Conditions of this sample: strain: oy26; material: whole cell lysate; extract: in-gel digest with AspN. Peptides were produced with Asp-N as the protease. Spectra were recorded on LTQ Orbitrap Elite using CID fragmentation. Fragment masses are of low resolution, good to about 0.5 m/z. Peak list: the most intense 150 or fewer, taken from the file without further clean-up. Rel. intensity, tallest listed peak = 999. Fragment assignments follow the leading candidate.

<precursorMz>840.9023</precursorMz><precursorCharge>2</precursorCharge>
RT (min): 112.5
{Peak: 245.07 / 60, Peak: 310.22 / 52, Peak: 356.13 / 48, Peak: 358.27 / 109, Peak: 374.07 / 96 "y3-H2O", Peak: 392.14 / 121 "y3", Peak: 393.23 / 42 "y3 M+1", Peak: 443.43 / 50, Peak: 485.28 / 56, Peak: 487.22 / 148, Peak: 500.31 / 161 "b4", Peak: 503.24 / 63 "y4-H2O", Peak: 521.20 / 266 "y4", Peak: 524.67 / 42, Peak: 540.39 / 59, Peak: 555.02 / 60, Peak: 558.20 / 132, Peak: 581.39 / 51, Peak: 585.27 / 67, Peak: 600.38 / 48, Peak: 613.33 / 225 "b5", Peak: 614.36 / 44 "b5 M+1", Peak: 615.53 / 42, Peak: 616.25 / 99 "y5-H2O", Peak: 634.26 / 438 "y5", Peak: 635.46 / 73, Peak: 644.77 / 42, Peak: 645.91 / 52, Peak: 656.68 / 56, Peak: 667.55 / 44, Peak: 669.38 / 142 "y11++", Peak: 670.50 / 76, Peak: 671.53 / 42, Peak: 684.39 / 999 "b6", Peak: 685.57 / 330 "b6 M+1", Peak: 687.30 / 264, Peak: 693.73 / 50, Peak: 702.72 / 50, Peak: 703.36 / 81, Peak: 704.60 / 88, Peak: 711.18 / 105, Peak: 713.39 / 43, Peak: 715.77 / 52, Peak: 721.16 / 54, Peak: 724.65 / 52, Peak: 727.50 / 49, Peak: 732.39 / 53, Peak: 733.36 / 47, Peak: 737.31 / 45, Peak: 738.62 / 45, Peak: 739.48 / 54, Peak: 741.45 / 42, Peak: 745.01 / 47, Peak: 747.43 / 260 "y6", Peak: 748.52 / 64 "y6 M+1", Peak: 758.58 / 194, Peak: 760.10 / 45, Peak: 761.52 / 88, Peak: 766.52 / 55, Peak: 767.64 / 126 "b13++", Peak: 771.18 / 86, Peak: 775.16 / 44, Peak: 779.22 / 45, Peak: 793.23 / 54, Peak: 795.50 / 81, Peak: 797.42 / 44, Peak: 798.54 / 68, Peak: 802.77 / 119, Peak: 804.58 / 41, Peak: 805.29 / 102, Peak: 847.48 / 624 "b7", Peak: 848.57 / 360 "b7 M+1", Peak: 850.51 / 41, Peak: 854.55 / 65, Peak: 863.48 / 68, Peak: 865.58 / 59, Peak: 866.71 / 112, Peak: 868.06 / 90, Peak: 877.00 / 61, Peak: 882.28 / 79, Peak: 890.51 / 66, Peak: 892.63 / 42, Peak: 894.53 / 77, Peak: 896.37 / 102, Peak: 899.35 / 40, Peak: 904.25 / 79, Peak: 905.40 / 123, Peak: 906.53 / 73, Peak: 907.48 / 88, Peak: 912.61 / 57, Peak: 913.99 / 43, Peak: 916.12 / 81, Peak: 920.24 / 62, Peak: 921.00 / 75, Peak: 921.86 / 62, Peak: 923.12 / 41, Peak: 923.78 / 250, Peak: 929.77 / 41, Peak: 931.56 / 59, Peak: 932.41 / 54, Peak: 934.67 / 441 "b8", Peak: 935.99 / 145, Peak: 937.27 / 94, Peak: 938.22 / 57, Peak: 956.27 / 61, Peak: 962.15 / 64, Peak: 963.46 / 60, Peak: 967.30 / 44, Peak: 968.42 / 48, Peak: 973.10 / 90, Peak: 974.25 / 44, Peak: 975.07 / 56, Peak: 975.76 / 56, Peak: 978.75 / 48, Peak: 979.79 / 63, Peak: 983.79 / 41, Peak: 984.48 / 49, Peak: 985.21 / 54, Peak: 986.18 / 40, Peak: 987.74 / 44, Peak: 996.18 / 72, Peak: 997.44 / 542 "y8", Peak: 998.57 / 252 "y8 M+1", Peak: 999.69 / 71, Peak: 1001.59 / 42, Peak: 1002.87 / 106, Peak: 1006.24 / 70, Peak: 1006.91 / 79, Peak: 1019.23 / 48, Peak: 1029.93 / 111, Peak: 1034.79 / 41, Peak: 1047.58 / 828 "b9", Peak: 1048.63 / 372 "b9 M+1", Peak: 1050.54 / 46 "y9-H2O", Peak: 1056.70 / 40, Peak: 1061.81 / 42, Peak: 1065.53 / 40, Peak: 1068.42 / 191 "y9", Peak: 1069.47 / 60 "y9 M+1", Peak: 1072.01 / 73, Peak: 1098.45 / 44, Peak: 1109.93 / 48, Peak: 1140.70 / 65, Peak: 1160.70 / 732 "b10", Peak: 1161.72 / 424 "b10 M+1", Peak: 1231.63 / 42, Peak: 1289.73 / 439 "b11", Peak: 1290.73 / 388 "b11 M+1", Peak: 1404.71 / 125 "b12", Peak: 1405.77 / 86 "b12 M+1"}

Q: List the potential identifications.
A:
- DLDRIAYSLLEDEE (confidence 99%)

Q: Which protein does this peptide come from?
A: Small ribosomal subunit protein eS19B (rps1902, P79016), residues 130 to 143.

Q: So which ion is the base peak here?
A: The peak at m/z 684.39 belongs to b6, i.e. the first 6 residues (DLDRIA), charge 1+.